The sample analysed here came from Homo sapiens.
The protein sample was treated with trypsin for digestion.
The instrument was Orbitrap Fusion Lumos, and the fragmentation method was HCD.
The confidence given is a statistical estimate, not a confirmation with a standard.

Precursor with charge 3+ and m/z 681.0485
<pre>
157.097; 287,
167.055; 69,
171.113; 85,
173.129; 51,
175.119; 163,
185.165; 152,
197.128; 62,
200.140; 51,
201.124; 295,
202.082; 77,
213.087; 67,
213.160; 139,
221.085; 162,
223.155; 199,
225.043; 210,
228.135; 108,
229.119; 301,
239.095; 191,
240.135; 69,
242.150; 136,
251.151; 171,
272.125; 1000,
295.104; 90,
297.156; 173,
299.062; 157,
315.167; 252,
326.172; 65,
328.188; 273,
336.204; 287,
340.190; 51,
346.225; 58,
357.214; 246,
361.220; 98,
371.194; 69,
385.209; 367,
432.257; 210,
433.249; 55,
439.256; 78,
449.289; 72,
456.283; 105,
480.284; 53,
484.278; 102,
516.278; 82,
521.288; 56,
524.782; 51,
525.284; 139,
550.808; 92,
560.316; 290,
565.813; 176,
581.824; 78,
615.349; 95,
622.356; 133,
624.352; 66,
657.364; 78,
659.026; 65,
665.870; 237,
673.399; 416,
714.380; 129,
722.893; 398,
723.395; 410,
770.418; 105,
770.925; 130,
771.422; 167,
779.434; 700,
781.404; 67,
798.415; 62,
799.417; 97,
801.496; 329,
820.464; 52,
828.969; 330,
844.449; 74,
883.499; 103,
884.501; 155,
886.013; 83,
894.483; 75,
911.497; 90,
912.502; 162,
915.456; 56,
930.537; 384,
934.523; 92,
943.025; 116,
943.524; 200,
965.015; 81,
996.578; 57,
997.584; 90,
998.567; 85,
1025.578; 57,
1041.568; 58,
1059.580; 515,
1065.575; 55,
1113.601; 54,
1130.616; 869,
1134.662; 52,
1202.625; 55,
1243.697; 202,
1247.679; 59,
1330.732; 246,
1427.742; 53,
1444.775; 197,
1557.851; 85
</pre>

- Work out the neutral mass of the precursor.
  2040.124 Da, i.e. (m/z − 1.00728) × 3.

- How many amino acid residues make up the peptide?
  Residue count: 19.

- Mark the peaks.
  272.125,b3
1130.616,y10
779.434,y14++
1059.580,y9
673.399,y6
723.395,y13++ isotope
722.893,y13++
930.537,y8
385.209,b4
828.969,y15++
801.496,y7
229.119,internal DL
201.124,internal SL
560.316,y5
157.097,b2
328.188,internal VDL
315.167,internal LNS
1330.732,y12
357.214,a4
665.870,y12++
432.257,y4
1243.697,y11
943.524,y17++ isotope
1444.775,y13
565.813,y10++
297.156,internal LNS-H2O
771.422,y14-NH3++ isotope
175.119,y1
185.165,internal LV-CO
213.160,internal LV
242.150,internal LQ
622.356,y11++
770.925,y14-NH3++
714.380,y13-NH3++
943.025,y17++
228.135,internal LN
456.283,a5
484.278,b5
361.220,y3
1557.851,y14
202.082,internal NS
781.404,b8-NH3
1041.568,y9-H2O
521.288,y9-H2O++
1113.601,y10-NH3
1427.742,y13-NH3
173.129,internal SL-CO
200.140,internal LN-CO

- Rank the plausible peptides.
  GVDLVLNSLAEEKLQASVR
Posterior probability: 0.99

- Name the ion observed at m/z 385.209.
  The m/z 385.209 peak is b4, meaning the first 4 residues (GVDL), charge 1+.